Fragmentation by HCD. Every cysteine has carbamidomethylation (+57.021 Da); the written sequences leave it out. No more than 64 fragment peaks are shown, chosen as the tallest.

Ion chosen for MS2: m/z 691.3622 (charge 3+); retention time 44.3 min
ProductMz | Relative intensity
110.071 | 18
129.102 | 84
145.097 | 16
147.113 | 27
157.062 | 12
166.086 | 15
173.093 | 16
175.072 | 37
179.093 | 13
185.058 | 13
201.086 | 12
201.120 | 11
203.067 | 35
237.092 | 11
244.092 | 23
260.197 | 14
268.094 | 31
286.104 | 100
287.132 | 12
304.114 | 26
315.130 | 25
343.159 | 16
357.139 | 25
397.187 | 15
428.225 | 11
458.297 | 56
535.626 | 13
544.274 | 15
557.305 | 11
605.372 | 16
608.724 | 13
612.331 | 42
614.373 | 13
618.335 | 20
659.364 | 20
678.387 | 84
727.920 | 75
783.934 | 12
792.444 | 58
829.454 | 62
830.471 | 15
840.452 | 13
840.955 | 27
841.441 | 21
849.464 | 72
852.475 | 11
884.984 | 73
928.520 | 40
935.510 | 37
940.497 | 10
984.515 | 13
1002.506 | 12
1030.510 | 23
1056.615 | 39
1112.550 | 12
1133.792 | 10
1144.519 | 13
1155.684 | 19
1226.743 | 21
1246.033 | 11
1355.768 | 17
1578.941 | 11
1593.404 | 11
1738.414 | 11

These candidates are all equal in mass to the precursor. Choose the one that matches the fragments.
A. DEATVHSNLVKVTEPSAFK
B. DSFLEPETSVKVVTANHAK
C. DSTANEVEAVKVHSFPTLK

DSTANEVEAVKVHSFPTLK (C). Series b and y, matched ions: 1 for A, 3 for B and 17 for C.

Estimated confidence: 99%
Annotation:
110.071 → imm(H)
129.102 → y1-H2O
145.097 → int. TA-CO
147.113 → y1
173.093 → int. TA
175.072 → a2
185.058 → b2-H2O
201.086 → int. EA
203.067 → b2
244.092 → int. NE
260.197 → y2
286.104 → b3-H2O
304.114 → b3
315.130 → int. ANE
343.159 → int. NEV
357.139 → b4-H2O
458.297 → y4
605.372 → y5
678.387 → y12^2
727.920 → y13^2
783.934 → y14-NH3^2
792.444 → y14^2
829.454 → y7
840.452 → y15-H2O^2
840.955 → y15-NH3^2
849.464 → y15^2
884.984 → y16^2
928.520 → y8
935.510 → y17^2
1056.615 → y9
1155.684 → y10
1355.768 → y12